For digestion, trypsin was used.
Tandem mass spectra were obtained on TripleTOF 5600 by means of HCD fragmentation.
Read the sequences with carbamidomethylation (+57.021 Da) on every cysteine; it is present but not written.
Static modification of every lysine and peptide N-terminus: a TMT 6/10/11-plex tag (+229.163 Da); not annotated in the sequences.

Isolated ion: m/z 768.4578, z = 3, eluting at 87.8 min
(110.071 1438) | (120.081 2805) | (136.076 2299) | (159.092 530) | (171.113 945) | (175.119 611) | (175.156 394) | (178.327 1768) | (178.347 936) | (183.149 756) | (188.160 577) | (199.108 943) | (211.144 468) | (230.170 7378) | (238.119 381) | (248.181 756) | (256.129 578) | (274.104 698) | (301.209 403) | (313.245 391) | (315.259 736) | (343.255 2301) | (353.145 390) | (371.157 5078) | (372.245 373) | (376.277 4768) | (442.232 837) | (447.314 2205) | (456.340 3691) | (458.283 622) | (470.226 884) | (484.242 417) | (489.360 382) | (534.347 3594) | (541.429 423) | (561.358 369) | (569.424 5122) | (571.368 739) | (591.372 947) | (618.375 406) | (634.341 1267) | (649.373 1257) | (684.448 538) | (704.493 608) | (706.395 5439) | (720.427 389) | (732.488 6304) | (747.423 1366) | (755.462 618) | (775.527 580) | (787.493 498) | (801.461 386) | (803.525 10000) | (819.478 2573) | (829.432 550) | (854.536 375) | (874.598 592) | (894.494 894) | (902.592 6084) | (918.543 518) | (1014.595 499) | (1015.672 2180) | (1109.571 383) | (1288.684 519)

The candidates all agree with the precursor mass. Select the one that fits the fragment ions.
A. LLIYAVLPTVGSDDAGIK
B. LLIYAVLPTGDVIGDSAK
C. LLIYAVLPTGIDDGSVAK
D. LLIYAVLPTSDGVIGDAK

B.

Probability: 99%
Annotated peaks:
b_5	803.53
intact tag	230.17
b_4	732.49
b_6	902.59
y_5	706.40
b_3	569.42
internal-PTGD	371.16
y_1	376.28
b_2	456.34
y_3	534.35
y_6	819.48
b_1	343.26
imm. Y	136.08
y_2	447.31
b_7	1015.67
y_4	649.37
internal-AV	171.11
internal-PT	199.11
internal-PTGDV	470.23
internal-LP-CO	183.15
a_1	315.26
internal-TGD	274.10
a_4	704.49
a_6	874.60
a_5	775.53
internal-PTG	256.13
y_7	918.54
internal-LP	211.14
a_3	541.43
y_6-H2O	801.46
internal-PTG-H2O	238.12